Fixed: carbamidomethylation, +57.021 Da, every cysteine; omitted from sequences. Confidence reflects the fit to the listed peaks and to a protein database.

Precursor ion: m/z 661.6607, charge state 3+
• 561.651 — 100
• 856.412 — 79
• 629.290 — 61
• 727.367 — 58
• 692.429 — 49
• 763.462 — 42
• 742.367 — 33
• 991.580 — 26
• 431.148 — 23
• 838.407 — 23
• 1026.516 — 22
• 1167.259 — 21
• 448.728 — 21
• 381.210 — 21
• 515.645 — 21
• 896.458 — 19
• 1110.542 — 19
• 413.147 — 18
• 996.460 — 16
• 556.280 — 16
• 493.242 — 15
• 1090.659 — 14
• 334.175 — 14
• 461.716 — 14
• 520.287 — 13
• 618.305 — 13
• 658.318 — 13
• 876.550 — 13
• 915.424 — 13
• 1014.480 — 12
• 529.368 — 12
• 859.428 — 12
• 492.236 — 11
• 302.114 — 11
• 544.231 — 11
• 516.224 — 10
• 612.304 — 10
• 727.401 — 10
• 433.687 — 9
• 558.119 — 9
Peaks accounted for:
381.210 y3 +SFK
727.367 y6 +AFQ
856.412 y7 +E
1026.516 y9 +GL
629.290 b5
742.367 b6 +I
1014.480 b9 +QSG
492.236 y4-NH3
838.407 y7-H2O
612.304 y11-H2O²⁺
996.460 b9-H2O
1110.542 b10-NH3
Putative peptide: VVEWDIQSGLEAFQSFK
Confidence in the match: 0.90
PTMs: none | Molecular formula: C92H135N21O28 | Mass error: -9.2 ppm | Share of listed intensity explained: 39% | Backbone bonds with an ion: 7 of 16 | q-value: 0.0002 | Source protein: CD58 molecule (CD58, A0AAA9S547) | Location: 140-156 | Measured neutral mass: 1981.960 Da

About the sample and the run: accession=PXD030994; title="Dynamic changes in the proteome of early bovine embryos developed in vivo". The sample is from Bos taurus. Conditions of this sample: strain: Holstein (donor dams); material: pooled embryos; setting: developed in vivo; time: 8-12 cell stage. The proteins had been digested by trypsin. MS/MS acquired on timsTOF Pro.